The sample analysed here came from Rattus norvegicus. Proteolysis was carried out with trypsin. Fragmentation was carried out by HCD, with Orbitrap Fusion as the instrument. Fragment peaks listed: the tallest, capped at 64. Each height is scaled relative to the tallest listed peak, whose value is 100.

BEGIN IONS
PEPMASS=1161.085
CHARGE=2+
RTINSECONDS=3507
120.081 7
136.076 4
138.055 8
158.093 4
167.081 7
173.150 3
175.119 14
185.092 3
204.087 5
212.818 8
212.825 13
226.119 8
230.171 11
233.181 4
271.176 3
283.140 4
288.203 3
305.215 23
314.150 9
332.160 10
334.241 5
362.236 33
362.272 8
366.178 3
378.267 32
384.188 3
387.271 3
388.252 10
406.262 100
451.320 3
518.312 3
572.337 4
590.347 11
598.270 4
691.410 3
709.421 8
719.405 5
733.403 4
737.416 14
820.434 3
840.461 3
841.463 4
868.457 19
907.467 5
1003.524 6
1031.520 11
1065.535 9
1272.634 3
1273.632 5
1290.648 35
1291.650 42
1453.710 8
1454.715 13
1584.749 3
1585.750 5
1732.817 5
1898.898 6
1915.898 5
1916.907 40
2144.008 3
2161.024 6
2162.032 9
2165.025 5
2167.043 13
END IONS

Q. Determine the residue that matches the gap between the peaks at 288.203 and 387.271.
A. It works out to 99.068, which fits valine (V) (residue mass 99.068).

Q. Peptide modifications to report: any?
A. Yes, namely a TMTpro tag on the N-terminus.

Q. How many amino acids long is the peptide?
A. 18 residues.

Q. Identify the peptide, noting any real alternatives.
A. [+304.2071]-TPSFMYPQGTSSSQMVLR
Conf.: high

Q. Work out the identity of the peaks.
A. 175.119 y1; 288.203 y2; 387.271 y3; 518.312 y4; 733.403 y6; 820.434 y7; 907.467 y8; 1065.535 y10; 1290.648 y12; 1453.710 y13; 1584.749 y14; 1915.898 y17; 406.262 b1; 590.347 b3; 737.416 b4; 868.457 b5; 1031.520 b6; 158.093 y1-17; 271.176 y2-17; 1272.634 y12-18; 1273.632 y12-17; 572.337 b3-18; 719.405 b4-18; 378.267 a1; 709.421 a4; 840.461 a5; 1003.524 a6; 167.081 int(PS-18); 185.092 int(PS); 226.119 int(PQ); 283.140 int(PQG); 314.150 int(PSF-18); 332.160 int(PSF); 384.188 int(PQGT); 120.081 F immonium; 136.076 Y immonium; 305.215 cleaved tag; 1291.650 y12 isotope; 1454.715 y13 isotope; 1585.750 y14 isotope

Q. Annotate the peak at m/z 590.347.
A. Peak m/z 590.347 -> b3: the first 3 residues (TPS), charge 1+.

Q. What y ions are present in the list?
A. y1, y2, y3, y4, y6, y7, y8, y10, y12, y13, y14 and y17.

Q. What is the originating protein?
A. Neurofascin (Nfasc, P97685), residues 243 to 260.